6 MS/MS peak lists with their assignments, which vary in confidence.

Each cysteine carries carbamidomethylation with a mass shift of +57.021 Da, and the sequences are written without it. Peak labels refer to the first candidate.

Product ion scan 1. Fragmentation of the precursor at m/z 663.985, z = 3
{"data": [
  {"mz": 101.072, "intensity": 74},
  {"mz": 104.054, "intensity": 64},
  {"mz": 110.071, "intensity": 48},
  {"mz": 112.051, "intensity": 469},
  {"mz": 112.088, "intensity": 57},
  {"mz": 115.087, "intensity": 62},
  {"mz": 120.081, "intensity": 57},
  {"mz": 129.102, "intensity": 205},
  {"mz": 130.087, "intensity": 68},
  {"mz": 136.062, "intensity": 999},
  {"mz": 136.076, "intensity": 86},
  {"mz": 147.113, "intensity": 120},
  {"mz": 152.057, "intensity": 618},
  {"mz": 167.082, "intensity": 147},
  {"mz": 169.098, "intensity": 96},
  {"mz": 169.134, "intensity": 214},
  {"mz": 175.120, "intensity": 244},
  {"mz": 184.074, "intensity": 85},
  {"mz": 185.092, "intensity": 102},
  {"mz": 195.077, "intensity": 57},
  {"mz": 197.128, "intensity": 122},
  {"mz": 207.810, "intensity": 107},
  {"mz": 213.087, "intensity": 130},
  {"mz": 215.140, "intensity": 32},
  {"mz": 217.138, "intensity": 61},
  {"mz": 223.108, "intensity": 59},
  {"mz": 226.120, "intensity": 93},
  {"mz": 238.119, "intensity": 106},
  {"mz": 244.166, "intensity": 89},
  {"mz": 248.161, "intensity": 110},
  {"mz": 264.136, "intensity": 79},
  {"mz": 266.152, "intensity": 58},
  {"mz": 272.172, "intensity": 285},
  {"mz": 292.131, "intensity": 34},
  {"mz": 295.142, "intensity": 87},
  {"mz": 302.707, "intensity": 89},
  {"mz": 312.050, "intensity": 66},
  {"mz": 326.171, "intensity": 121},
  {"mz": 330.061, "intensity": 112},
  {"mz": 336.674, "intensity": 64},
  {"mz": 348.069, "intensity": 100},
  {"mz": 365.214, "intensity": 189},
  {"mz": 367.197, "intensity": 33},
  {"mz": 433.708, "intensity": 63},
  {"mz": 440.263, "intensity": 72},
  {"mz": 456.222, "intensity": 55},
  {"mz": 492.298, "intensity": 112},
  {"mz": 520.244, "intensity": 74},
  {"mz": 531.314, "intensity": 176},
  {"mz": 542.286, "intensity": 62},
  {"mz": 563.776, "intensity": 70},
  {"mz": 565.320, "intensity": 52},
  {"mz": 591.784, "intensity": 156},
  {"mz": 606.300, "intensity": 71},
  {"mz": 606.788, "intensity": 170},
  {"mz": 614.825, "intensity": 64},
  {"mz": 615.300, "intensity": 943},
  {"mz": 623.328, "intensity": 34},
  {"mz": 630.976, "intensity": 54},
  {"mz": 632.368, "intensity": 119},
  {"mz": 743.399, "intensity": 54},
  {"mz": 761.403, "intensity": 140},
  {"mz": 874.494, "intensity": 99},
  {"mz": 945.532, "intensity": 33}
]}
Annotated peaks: 147.11 -> y1, 248.16 -> y2, 531.31 -> y5, 632.37 -> y6, 761.40 -> y7, 874.49 -> y8, 945.53 -> y9, 129.10 -> y1-18, 130.09 -> y1-17, 743.40 -> y7-18, 213.09 -> b2-18, 101.07 -> immonium Q
Possible sequences:
* [+42.0106]-STPVEPQS[+79.9663]PALETPSVTK (moderate, 70%)
* [+42.0106]-ST[+79.9663]PVEPQSPALETPSVTK (very weak, 10%)
* [+42.0106]-S[+79.9663]TPVEPQSPALETPSVTK (very weak, 5%)
Localization is not certain.
Protein: S-adenosyl-L-methionine-dependent methyltransferase (NCU07815, Q7SBE9); Taxon: Neurospora crassa

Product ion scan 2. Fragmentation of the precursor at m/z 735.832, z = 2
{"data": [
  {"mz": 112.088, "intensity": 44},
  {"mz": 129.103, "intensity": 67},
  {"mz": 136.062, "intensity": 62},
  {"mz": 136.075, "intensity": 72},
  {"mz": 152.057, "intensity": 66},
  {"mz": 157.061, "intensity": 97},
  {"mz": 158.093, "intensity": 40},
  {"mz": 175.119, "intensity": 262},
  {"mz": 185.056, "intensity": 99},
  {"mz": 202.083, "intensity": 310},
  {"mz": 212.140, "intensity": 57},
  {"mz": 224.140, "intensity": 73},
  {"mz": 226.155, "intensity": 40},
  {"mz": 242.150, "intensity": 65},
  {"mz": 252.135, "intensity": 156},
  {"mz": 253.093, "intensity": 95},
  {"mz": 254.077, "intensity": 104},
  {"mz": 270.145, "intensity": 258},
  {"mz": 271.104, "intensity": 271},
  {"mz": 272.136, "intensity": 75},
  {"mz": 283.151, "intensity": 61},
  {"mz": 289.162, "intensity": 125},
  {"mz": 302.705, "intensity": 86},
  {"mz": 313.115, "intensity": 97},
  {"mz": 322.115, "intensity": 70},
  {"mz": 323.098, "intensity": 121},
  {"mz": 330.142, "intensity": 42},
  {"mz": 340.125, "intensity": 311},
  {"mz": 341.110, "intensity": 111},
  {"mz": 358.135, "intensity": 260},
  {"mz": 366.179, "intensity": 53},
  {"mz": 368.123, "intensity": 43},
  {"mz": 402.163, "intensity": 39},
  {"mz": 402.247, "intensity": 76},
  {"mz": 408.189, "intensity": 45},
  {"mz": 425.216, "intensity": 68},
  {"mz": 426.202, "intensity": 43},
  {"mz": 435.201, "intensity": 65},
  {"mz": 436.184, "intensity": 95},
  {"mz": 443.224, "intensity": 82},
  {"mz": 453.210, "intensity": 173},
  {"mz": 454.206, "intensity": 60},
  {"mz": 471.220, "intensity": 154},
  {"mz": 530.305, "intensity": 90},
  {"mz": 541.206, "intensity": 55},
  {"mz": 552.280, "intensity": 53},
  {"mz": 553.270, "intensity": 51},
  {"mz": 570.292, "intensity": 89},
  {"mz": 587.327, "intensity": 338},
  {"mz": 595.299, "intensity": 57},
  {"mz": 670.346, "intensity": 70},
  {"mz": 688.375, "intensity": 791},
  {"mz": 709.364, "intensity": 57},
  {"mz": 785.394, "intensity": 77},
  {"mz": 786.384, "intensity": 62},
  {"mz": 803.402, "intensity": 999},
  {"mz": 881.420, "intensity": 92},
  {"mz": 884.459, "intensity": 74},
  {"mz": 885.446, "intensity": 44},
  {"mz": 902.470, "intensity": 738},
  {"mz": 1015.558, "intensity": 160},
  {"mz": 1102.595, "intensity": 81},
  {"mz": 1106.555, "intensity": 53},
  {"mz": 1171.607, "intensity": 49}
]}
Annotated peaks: 175.12 -> y1, 289.16 -> y2, 402.25 -> y3, 530.31 -> y5, 587.33 -> y6, 688.38 -> y7, 803.40 -> y8, 902.47 -> y9, 1015.56 -> y10, 1102.60 -> y11, 202.08 -> b2, 158.09 -> y1-17, 272.14 -> y2-17, 785.39 -> y8-18, 884.46 -> y9-18, 885.45 -> y9-17, 443.22 -> y9-17^2, 1171.61 -> y12-98, 185.06 -> b2-17, 271.10 -> b3-98, 358.14 -> b4-98, 471.22 -> b5-98, 570.29 -> b6-98, 242.15 -> internal-GAI, 368.12 -> internal-S[+79.9663]SL, 112.09 -> immonium R-17
Possible sequences:
* SNS[+79.9663]SLVDTGGAINR (strong, 90%)
* SNSS[+79.9663]LVDTGGAINR (very weak, 5%)
Localization is not certain.
PTMs: phosphorylation on S3; Calculated mass: 1469.6512 Da; Protein: Chitin synthase activator (NCU09322, V5IRJ9); Taxon: Neurospora crassa; Residues whose order the peaks leave open: S1-N2, G10-A11

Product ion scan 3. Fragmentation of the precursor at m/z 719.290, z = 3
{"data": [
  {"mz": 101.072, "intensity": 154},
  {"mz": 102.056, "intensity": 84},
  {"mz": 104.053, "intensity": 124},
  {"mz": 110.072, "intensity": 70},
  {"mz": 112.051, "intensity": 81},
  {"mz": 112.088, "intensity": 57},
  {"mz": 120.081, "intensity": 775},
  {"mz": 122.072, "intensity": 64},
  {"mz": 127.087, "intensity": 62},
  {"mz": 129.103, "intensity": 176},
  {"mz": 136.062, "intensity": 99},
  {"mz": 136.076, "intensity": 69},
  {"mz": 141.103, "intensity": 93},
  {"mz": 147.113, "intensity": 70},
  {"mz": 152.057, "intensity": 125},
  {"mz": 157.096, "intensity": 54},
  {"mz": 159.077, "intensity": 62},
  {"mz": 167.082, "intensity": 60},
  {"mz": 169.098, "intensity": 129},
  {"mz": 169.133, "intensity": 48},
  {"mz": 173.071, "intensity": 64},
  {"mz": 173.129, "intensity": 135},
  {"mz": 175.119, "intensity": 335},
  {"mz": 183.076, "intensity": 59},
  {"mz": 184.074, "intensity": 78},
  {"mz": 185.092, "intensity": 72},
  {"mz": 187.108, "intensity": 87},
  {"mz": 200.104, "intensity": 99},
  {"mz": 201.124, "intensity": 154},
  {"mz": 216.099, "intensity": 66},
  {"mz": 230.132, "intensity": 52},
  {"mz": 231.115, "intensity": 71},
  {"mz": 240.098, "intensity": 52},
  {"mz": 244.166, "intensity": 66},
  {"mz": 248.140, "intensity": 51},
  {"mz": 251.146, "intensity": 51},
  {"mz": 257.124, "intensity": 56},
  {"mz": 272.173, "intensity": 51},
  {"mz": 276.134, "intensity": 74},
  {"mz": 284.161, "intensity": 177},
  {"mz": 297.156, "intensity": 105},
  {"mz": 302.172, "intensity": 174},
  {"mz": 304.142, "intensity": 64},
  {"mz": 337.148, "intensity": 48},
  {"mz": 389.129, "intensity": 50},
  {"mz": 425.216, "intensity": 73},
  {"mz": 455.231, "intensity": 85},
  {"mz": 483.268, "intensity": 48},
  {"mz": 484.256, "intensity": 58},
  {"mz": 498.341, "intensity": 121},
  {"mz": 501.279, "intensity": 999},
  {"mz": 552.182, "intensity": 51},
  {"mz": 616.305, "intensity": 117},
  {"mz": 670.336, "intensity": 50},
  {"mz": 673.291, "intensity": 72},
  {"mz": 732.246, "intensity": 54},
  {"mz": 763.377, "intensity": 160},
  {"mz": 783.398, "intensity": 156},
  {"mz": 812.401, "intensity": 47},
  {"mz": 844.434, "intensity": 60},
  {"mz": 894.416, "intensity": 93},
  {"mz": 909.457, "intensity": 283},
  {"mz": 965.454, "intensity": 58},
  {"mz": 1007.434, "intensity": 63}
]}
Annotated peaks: 175.12 -> y1, 501.28 -> y5, 251.15 -> y5^2, 616.31 -> y6, 763.38 -> y7, 894.42 -> y8, 965.45 -> y9, 304.14 -> b2, 732.25 -> b5, 483.27 -> y5-18, 484.26 -> y5-17, 552.18 -> b9-17^2, 157.10 -> internal-PS-28, 159.08 -> internal-TG, 167.08 -> internal-PS-18, 185.09 -> internal-PS, 216.10 -> internal-NT, 389.13 -> internal-TGDD, 104.05 -> immonium M, 112.09 -> immonium R-17, 120.08 -> immonium F
Possible sequences:
* RM[+15.9949]S[+79.9663]FNTGDDAAMFDPSAAR (moderate, 70%)
* RM[+15.9949]SFNT[+79.9663]GDDAAMFDPSAAR (very weak, 15%)
Localization is not certain.
Protein: Rho guanyl nucleotide exchange factor (rgf3, V5IQ08); Taxon: Neurospora crassa

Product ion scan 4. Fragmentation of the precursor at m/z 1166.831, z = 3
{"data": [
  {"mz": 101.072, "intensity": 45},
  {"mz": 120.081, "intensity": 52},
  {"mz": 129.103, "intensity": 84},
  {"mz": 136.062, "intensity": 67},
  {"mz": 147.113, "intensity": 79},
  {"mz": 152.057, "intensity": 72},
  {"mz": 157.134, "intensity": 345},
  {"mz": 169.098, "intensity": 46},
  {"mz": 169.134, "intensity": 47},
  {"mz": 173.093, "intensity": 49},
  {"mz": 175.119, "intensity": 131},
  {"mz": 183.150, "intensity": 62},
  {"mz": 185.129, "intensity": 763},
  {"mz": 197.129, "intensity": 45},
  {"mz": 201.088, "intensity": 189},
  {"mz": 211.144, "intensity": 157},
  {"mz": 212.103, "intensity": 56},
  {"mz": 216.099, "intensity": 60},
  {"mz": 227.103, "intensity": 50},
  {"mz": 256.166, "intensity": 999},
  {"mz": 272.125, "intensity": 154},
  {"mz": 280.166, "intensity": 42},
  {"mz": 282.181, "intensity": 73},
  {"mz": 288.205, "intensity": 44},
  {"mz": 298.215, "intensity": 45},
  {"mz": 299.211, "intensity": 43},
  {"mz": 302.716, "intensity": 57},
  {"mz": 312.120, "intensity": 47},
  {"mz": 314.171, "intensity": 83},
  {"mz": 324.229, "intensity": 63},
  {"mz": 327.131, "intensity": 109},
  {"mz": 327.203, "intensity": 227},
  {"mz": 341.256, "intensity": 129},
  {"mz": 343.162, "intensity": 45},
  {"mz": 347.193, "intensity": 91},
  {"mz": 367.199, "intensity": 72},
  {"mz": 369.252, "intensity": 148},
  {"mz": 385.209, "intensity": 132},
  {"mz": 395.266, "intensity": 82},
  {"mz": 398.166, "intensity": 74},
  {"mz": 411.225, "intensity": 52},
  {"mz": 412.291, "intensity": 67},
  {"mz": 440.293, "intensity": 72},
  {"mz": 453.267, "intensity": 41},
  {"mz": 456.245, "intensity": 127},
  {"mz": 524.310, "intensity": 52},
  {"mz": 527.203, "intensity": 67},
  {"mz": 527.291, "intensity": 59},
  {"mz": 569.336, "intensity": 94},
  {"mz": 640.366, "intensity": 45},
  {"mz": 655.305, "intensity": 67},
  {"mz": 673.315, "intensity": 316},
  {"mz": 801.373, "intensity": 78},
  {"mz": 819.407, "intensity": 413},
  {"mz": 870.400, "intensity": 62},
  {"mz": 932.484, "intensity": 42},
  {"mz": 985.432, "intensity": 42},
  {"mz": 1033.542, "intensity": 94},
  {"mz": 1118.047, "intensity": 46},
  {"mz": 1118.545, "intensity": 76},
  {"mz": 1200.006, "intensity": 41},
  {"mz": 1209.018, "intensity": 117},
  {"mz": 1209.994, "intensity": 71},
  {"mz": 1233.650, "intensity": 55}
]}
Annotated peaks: 147.11 -> y1, 347.19 -> y3, 673.32 -> y6, 801.37 -> y8, 185.13 -> b2, 256.17 -> b3, 369.25 -> b4, 440.29 -> b5, 569.34 -> b6, 640.37 -> b7, 129.10 -> y1-18, 655.31 -> y6-18, 870.40 -> y9-98, 985.43 -> y10-98, 1209.02 -> y23-98^2, 157.13 -> a2, 341.26 -> a4, 412.29 -> a5, 169.10 -> internal-AP, 169.13 -> internal-PV-28, 173.09 -> internal-AE-28, 197.13 -> internal-PV, 201.09 -> internal-AE, 212.10 -> internal-PN, 216.10 -> internal-SQ, 272.13 -> internal-AEA, 298.22 -> internal-LAL, 314.17 -> internal-LAE, 327.13 -> internal-PND, 385.21 -> internal-ALAE, 398.17 -> internal-APND, 101.07 -> immonium Q
Possible sequences:
* ALALAEAESQPVTESEAAHDEHEDS[+79.9663]GAPNDAEK (strong, 85%)
* something else (very weak, 15%)
PTMs: phosphorylation on S25; Calculated mass: 3497.4744 Da; Protein: Uncharacterized protein (NCU01283, V5IMD1); Taxon: Neurospora crassa; Residues whose order the peaks leave open: A1-L2, E8-S25, G26-A27, P28-D30, A31-E32

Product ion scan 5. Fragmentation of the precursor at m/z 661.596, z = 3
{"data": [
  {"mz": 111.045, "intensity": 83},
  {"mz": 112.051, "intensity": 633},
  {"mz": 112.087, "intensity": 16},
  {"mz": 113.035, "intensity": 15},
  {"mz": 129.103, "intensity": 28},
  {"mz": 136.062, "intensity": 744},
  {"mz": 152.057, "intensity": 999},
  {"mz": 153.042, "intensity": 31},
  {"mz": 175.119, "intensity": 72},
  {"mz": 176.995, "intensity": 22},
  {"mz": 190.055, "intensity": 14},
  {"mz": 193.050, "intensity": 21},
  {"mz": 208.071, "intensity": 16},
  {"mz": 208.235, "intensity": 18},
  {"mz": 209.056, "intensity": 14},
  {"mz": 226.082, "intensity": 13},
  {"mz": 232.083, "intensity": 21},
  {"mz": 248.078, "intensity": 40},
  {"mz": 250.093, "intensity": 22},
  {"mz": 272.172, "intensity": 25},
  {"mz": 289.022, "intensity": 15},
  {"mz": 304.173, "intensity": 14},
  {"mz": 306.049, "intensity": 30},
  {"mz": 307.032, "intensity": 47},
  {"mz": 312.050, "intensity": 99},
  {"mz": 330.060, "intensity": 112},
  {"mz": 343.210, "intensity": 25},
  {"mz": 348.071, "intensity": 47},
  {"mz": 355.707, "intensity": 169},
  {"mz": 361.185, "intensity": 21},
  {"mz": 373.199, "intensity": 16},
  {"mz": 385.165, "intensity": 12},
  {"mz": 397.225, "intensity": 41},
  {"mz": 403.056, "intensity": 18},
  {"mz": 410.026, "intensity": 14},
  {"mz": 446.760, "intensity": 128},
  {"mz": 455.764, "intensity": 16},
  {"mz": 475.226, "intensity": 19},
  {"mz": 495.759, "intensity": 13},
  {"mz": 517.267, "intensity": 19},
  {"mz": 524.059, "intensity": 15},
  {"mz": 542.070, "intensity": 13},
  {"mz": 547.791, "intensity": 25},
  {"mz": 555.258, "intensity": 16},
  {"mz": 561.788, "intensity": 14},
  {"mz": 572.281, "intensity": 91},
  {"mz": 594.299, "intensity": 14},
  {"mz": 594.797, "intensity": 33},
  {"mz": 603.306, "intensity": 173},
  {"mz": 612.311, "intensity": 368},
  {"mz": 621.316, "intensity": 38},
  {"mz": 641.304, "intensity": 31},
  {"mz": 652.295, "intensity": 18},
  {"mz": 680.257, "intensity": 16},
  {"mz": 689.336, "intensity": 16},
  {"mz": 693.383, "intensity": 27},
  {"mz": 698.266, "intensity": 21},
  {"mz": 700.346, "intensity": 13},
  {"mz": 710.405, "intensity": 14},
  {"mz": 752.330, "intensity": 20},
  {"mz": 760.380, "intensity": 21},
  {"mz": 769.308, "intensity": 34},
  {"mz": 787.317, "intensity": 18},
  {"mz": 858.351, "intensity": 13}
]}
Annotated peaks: 175.12 -> y1, 361.19 -> y3, 475.23 -> y4, 572.28 -> y5, 304.17 -> b2, 787.32 -> b7, 858.35 -> b8, 555.26 -> y5-17, 641.30 -> y6-98, 373.20 -> b3-98, 698.27 -> b6-18, 689.34 -> b7-98, 769.31 -> b7-18, 760.38 -> b8-98, 112.09 -> immonium R-17
Possible sequences:
* RFS[+79.9663]GSTAASGNQS[+79.9663]PNGER (moderate, 65%)
* RFSGS[+79.9663]TAASGNQS[+79.9663]PNGER (very weak, 20%)
* something else (very weak, 15%)
Localization is not certain.

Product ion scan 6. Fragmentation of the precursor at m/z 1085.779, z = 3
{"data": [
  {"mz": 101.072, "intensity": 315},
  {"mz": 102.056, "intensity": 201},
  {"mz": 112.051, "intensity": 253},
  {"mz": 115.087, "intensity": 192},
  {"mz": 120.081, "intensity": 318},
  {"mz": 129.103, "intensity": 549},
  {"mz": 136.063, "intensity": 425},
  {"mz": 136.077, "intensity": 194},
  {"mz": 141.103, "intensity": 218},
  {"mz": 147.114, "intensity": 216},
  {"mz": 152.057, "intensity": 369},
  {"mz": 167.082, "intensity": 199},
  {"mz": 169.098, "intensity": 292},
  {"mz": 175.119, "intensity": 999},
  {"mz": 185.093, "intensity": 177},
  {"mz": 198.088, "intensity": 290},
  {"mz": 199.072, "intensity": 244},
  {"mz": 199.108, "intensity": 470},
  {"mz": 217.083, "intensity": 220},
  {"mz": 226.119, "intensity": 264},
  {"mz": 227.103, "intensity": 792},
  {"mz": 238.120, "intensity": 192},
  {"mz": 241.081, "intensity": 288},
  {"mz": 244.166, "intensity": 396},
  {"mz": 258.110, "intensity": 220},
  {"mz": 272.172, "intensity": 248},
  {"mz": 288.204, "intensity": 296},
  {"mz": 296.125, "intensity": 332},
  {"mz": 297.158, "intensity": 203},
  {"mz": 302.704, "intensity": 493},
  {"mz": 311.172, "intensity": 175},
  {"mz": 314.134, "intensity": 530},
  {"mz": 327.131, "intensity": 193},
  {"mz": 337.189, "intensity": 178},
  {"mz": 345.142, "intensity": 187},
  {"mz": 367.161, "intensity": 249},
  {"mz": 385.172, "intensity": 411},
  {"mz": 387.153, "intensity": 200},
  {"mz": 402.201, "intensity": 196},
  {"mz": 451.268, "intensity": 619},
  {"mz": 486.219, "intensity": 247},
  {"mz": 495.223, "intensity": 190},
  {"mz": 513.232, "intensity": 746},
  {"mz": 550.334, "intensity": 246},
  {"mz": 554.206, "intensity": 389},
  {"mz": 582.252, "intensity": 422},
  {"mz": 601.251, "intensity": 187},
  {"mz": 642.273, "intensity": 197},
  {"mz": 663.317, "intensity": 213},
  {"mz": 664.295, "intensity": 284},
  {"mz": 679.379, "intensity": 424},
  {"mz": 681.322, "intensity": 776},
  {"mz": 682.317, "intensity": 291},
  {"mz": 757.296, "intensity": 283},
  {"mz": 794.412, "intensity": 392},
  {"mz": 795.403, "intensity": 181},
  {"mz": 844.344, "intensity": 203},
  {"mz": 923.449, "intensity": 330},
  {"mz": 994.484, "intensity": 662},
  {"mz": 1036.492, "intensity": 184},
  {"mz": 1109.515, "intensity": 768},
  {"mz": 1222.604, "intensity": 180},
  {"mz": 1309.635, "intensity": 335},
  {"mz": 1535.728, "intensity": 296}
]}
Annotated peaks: 175.12 -> y1, 288.20 -> y2, 451.27 -> y3, 550.33 -> y4, 679.38 -> y5, 794.41 -> y6, 923.45 -> y7, 994.48 -> y8, 1109.52 -> y9, 1222.60 -> y10, 1309.64 -> y11, 1535.73 -> y13, 169.10 -> b2-98, 385.17 -> b4-98, 513.23 -> b5-98, 296.13 -> internal-PES-18, 314.13 -> internal-PES, 327.13 -> internal-SEQ-18, 345.14 -> internal-SEQ, 642.27 -> internal-PESAQE, 101.07 -> immonium Q, 102.06 -> immonium E, 136.08 -> immonium Y
Possible sequences:
* S[+79.9663]VSEQSVPESAQEDS[+79.9663]PESLDAEDEVYIR (very weak, 35%)
* S[+79.9663]VSEQS[+79.9663]VPESAQEDSPESLDAEDEVYIR (very weak, 20%)
* SVSEQSVPES[+79.9663]AQEDS[+79.9663]PESLDAEDEVYIR (very weak, 10%)
* SVS[+79.9663]EQSVPESAQEDS[+79.9663]PESLDAEDEVYIR (very weak, 10%)
* something else (very weak, 25%)
Localization is not certain.

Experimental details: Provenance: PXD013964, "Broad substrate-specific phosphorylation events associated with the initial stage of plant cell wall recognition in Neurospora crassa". Sample from Neurospora crassa. The study asks how Neurospora crassa changes protein phosphorylation in the first minutes after sensing plant cell wall-related sugars. Sucrose-grown wild-type mycelium was starved briefly, then shifted for 2 min to D-galacturonic acid plus L-rhamnose, D-glucose, D-xylose, cellobiose or glucomannodextrins, or kept for 1 h without carbon, with 4 biological replicates. Global proteome and IMAC-enriched phosphoproteome were measured label-free. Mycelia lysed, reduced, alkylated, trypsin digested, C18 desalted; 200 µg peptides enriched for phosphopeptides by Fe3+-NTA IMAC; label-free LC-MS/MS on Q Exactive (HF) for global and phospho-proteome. The protease here was trypsin.